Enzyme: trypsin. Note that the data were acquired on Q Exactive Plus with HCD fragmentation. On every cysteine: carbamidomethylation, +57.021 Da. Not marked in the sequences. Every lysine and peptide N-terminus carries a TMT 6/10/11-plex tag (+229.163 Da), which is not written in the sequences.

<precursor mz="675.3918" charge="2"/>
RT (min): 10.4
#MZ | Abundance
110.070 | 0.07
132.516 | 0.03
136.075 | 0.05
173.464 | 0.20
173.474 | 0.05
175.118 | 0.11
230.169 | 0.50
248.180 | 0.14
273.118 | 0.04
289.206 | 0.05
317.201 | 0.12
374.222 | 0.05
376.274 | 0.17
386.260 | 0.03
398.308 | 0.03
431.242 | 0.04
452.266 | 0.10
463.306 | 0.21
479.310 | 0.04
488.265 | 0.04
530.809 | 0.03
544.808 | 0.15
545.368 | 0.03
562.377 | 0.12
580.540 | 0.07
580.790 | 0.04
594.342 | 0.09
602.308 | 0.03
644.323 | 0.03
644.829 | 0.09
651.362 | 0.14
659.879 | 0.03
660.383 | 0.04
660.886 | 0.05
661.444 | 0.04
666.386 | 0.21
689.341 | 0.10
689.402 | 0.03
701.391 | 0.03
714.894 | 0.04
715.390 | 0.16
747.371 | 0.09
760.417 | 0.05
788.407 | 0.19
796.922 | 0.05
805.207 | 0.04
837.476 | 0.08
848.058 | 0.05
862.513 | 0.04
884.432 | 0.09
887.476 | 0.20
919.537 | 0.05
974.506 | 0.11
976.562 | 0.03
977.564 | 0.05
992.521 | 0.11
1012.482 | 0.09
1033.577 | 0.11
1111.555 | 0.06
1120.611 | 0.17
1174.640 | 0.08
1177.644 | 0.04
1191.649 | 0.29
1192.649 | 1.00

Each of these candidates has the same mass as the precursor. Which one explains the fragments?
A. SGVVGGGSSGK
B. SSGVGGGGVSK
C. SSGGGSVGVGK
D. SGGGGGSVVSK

SGGGGGSVVSK (D).

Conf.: 99%
Assignments:
| m/z | ion |
|---|---|
| 230.169 | intact tag |
| 289.206 | a1 |
| 317.201 | b1 |
| 374.222 | b2 |
| 376.274 | y1 |
| 431.242 | b3 |
| 463.306 | y2 |
| 488.265 | b4 |
| 562.377 | y3 |
| 602.308 | b6 |
| 661.444 | y4 |
| 666.386 | parent-H2O++ |
| 689.341 | b7 |
| 760.417 | a8 |
| 788.407 | b8 |
| 862.513 | y7 |
| 887.476 | b9 |
| 919.537 | y8 |
| 974.506 | b10 |
| 976.562 | y9 |
| 1033.577 | y10 |